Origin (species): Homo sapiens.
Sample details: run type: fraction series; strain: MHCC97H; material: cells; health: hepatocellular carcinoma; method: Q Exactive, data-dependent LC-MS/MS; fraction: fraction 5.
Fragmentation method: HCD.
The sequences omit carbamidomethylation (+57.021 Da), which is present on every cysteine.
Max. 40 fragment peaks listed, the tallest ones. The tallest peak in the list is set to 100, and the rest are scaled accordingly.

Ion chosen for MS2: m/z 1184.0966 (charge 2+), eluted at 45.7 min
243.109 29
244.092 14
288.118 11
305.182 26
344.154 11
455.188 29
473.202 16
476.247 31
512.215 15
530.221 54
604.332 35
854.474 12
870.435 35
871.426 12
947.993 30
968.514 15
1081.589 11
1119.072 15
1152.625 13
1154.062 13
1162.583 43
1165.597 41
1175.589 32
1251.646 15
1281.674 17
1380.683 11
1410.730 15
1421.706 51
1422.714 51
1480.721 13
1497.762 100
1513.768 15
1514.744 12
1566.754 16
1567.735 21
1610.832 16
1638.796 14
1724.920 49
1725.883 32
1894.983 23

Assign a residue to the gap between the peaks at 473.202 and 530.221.
The gap comes to 57.019. The residue that fits is glycine (G), residue mass 57.021.

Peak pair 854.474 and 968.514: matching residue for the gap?
Subtraction gives 114.040, which matches the residue mass of asparagine (N) (114.043).

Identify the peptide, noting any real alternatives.
(carb)-AQTEGINISEEALNHLGEIGTK (confidence 0.99)

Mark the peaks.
{"243.109": "b2", "288.118": "internal TEG", "305.182": "y3", "344.154": "b3", "455.188": "b4-H2O", "473.202": "b4", "512.215": "b5-H2O", "530.221": "b5", "604.332": "y6", "854.474": "y8", "870.435": "b8", "947.993": "y18^2+", "968.514": "y9", "1081.589": "y10", "1152.625": "y11", "1175.589": "parent-NH3^2+", "1281.674": "y12", "1410.730": "y13", "1480.721": "y14-NH3", "1497.762": "y14", "1610.832": "y15", "1894.983": "y18"}